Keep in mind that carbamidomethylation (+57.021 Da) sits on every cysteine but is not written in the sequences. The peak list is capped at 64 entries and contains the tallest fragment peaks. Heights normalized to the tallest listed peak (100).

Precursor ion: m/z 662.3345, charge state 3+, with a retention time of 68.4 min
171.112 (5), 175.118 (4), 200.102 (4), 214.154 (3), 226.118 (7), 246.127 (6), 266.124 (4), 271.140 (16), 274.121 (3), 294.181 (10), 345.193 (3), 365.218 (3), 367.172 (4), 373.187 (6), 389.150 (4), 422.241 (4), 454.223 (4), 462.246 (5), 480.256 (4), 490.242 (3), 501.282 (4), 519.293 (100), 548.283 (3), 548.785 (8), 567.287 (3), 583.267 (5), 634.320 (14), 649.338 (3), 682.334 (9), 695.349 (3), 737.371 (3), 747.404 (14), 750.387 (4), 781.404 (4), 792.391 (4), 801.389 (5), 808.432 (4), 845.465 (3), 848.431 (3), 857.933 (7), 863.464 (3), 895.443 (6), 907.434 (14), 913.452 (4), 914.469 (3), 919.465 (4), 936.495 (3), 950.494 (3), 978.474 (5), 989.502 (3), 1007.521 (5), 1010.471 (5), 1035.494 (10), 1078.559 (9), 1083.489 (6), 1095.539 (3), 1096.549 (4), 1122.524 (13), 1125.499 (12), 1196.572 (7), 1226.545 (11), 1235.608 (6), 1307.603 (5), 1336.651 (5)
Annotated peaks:
294.181	y2+ +FK
365.218	y3+ +A
422.241	y4+ +G
519.293	y5+ +P
634.320	y6+ +D
747.404	y7+ +L
907.434	y8+ +C
454.223	y8++
978.474	y9+ +A
1035.494	y10+ +G
1122.524	y11+ +S
1235.608	y12+ +L
1336.651	y13+ +T
801.389	y16++ +GAH
857.933	y17++ +I
271.140	b3+ +AAQ
649.338	b7+
750.387	b8+ +T
863.464	b9+ +L
950.494	b10+ +S
1007.521	b11+ +G
1078.559	b12+ +A
792.391	y16-H2O++
913.452	y18-NH3++
845.465	b9-H2O+
989.502	b11-H2O+
171.112	IG internal
200.102	AQ internal
226.118	PGA internal
246.127	CL-CO internal
266.124	GAH internal
274.121	CL internal
367.172	GAHT internal
373.187	PGAF internal
389.150	CLD internal
ID: AAQIGAHTLSGACLDPGAFK 0.99
Elemental formula: C86H137N25O27S; Calculated mass: 1983.9836 Da; Explained intensity: 70%; From protein: Electron transfer flavoprotein-ubiquinone oxidoreductase, mitochondrial (ETFDH, Q16134); Position in protein: 106-125; Taxon: Homo sapiens; Neutral mass: 1983.982 Da

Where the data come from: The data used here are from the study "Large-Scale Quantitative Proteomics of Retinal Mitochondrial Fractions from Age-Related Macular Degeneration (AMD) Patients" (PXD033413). Sample: Homo sapiens. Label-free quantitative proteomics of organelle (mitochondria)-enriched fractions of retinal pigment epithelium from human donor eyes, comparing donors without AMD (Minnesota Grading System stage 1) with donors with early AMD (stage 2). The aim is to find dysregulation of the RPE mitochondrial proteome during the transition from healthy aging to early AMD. Experimental condition: material: retinal pigment epithelium, organelle-enriched fraction; clinical group: no AMD (Minnesota Grading System stage 1). Peptides were generated by digestion with trypsin. For these measurements the instrument was Orbitrap Fusion Lumos.